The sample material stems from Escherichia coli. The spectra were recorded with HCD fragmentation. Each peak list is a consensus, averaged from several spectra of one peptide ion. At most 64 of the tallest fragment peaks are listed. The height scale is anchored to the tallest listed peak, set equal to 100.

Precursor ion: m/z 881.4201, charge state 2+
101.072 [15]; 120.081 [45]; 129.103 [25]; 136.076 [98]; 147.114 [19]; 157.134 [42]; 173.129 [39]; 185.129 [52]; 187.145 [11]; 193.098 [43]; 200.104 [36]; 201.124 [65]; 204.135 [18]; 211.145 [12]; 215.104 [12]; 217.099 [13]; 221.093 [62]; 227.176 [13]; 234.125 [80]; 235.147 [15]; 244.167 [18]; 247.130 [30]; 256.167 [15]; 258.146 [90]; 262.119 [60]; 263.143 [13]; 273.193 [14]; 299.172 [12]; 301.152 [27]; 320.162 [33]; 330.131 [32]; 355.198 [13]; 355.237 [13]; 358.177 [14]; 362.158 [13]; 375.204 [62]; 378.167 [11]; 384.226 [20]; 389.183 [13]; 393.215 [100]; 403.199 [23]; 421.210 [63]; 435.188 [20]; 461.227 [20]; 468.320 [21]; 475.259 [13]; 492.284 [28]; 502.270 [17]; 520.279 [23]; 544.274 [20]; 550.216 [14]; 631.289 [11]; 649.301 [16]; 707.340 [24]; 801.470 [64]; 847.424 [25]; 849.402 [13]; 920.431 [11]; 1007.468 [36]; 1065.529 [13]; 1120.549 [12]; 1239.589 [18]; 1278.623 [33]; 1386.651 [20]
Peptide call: N(+0.98)FIFSSSATVYGDQPK - 0.90
Mods: deamidation on N1
Formula: C80H116N18O27
Calculated monoisotopic mass: 1760.8257 Da
Bond coverage: 7 of 15
Protein match: UDP-glucose 4-epimerase (galE, P09147)
Position in protein: 118-133
Stretches of unproven order: N1-I3, S7-V10, G12-Q14
Marked peaks: 136.076 = Y immonium | 120.081 = F immonium | 129.103 = y1-H2O+ | 707.340 = y6+ | 544.274 = y5+ | 1386.651 = y13+ | 147.114 = y1+ | 1239.589 = y12+ | 244.167 = y2+ | 101.072 = Q immonium | 358.177 = b3-H2O+ | 1065.529 = y10+ | 355.198 = y3-NH3+